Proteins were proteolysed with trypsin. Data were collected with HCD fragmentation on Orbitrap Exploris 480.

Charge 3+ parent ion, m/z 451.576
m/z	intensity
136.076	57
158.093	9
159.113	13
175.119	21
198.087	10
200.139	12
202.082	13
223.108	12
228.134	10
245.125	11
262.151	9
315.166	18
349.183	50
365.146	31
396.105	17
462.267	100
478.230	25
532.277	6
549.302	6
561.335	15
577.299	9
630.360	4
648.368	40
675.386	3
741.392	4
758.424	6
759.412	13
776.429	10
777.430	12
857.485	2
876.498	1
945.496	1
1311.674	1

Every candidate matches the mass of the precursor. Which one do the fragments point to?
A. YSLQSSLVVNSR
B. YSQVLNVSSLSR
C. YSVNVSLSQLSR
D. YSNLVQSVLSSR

Choice D (YSNLVQSVLSSR).

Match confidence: 0.99
Annotated peaks:
mz,ion
462.27,y4
136.08,immonium Y
349.18,y3
648.37,y6
365.15,b3
478.23,b4
175.12,y1
315.17,int. SNL
561.34,y5
202.08,int. SN
223.11,a2
200.14,int. NL-CO
245.13,y2-NH3
776.43,y7
228.13,int. NL
158.09,y1-NH3
577.30,b5
262.15,y2
549.30,a5
630.36,y6-H2O
857.49,y8-H2O